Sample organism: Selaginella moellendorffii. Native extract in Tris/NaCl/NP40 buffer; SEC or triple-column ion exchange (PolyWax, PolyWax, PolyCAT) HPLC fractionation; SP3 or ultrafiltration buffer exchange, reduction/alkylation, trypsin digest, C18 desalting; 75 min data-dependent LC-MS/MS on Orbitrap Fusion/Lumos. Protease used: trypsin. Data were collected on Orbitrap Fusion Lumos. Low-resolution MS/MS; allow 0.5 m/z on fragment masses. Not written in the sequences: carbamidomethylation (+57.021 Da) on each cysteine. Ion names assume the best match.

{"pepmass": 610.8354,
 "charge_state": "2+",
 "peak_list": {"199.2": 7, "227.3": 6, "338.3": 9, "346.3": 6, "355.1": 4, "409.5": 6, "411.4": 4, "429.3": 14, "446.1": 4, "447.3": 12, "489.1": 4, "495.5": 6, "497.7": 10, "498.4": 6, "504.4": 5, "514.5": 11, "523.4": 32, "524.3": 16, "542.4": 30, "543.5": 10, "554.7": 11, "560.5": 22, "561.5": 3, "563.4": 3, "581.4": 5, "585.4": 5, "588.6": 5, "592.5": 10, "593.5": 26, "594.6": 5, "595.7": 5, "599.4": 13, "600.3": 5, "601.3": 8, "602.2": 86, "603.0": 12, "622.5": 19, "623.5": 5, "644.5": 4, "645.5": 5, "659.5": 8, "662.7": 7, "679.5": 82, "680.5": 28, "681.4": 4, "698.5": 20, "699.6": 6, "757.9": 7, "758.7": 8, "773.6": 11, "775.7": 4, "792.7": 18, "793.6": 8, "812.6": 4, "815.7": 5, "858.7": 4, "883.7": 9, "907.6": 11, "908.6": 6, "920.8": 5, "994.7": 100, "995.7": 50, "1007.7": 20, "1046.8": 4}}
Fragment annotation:
ion	m/z
b2	227.3
y2	338.3
y3	409.5
b4-H2O	411.4
b4	429.3
a5	514.5
y4	523.4
b5	542.4
b5 M+1	543.5
y10(2+)	554.7
b6-H2O	581.4
b6	599.4
b6 M+1	600.3
parent-H2O(2+)	602.2
y5	622.5
y5 M+1	623.5
y6	679.5
b7	698.5
b7 M+1	699.6
y7	792.7
y7 M+1	793.6
b8	812.6
b9	883.7
y8	907.6
y8 M+1	908.6
y9	994.7
y9 M+1	995.7
b10	1046.8
Peptide: LLSDLGVNAYR (99%)
Formula: C54H89N15O17
Calculated mass: 1219.6561 Da
Share of listed intensity explained: 66%
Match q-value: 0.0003
Residues the ladder does not order: none